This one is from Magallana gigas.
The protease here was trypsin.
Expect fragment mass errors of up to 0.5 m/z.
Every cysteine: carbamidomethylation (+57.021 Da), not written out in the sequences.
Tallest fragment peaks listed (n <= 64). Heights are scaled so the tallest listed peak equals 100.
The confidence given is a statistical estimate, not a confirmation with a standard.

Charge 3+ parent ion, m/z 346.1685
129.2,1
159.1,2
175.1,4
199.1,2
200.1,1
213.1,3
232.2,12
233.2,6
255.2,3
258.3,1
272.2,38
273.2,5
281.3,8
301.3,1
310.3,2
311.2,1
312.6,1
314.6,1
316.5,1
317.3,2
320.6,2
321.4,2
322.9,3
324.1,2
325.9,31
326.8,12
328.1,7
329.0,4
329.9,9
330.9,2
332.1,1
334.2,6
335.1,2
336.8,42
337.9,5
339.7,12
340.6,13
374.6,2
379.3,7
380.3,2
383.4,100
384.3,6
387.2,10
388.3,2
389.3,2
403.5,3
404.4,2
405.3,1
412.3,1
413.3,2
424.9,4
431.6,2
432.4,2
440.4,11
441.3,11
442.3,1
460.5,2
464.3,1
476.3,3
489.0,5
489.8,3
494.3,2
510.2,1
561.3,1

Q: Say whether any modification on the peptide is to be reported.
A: No modifications to list.

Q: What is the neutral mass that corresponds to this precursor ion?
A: It is 1035.484 Da, since (m/z − 1.00728) × 3 gives that value.

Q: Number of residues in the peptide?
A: 8 residues.

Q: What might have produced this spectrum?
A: RDDRDFGR [0.99]

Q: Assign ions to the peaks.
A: 175.1 y1, 232.2 y2, 255.2 b2-NH3, 272.2 b2 or b4 2+, 325.9 y5 2+, 329.9 b5 2+, 340.6 p-H2O 3+, 379.3 y3, 380.3 y3 isotope, 383.4 y6 2+, 387.2 b3, 388.3 b3 isotope, 494.3 y4

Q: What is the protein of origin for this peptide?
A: Eukaryotic translation initiation factor 3 subunit A (A0A8W8IN05), residues 137 to 144.

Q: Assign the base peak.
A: m/z: 383.4 | Ion: y6 2+ | Description: the last 6 residues (DRDFGR), charge 2+